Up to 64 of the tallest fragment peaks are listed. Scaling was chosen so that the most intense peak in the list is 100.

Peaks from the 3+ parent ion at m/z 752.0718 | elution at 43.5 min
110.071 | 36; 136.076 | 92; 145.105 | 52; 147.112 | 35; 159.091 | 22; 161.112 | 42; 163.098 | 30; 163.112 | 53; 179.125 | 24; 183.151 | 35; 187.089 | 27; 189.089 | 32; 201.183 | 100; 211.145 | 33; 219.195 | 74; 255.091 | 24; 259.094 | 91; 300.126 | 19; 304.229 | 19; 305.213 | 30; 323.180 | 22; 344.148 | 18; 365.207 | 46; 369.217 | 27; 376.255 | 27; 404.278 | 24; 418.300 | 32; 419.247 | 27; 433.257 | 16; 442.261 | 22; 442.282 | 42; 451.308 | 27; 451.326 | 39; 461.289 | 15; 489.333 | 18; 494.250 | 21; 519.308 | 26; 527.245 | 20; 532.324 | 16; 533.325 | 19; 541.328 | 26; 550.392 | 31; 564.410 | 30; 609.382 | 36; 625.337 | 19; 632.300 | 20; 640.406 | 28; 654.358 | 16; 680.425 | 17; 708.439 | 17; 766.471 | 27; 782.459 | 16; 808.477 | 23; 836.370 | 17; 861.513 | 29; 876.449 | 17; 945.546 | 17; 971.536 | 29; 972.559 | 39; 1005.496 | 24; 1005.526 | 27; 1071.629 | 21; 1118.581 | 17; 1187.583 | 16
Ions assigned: 609.38 = y3+ | 404.28 = b1+ | 519.31 = b2+ | 876.45 = b5+ | 1005.50 = b6+ | 1118.58 = b7+ | 305.21 = tag ion
Call: (itraq8)-VDLEDELEGELVGTK(itraq8)
ID confidence: 90%
PTMs: an iTRAQ 8-plex tag on the N-terminus and an iTRAQ 8-plex tag on K15 | Calculated monoisotopic mass: 2253.2201 Da | Error: -11.8 ppm | Share of listed intensity explained: 9% | Backbone bonds with an ion: 6 of 14 | Species: Arachis hypogaea

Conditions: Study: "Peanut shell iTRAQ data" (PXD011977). Taxon: Arachis hypogaea. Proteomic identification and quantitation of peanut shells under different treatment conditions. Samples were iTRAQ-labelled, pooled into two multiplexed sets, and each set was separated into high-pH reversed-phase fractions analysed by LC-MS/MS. Conditions of this sample: run type: fraction series; material: shell; extract: high-pH reversed-phase peptide fraction; itraq channels: mixed treatment conditions. Enzyme: trypsin. The data come from TripleTOF 5600.